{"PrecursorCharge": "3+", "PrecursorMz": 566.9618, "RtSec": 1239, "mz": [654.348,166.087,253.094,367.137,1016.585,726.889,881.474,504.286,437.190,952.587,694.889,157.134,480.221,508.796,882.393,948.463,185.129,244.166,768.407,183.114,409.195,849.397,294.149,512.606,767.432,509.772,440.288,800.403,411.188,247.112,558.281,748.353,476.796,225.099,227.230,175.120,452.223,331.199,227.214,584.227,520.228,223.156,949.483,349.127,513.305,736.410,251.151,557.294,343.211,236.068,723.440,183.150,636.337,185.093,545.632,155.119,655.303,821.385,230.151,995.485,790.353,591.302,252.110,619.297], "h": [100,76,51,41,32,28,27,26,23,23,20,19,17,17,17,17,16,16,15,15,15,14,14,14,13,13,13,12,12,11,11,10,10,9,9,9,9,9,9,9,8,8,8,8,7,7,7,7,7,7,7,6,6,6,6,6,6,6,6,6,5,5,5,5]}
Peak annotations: 294.15 -> y2, 504.29 -> y4, 1016.59 -> y9, 508.80 -> y9^2+, 726.89 -> y14^2+, 800.40 -> y15^2+, 247.11 -> b2, 230.15 -> y2-CH4SO, 440.29 -> y4-CH4SO, 952.59 -> y9-CH4SO, 476.80 -> y9-CH4SO^2+, 694.89 -> y14-CH4SO^2+, 768.41 -> y15-CH4SO^2+, 183.11 -> b2-CH4SO, 619.30 -> b7-CH4SO, 545.63 -> p-CH4SO^3+
Candidate sequences:
  VM[+15.9949]GNAGHPSSLKPIM[+15.9949]K	90%
Modified residues: oxidation on M2 and oxidation on M15 | Chemical formula: C72H123N21O22S2 | Monoisotopic mass: 1697.8593 Da | Intensity explained: 26% | Cleavages seen: 5 of 15 | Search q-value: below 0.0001 | Residues the ladder does not order: G3-H7, P8-K12, P13-I14, M15-K16

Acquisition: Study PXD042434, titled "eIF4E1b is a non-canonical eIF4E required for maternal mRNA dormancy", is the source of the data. This one is from Danio rerio. The digesting enzyme was trypsin. Fragmentation was carried out by HCD.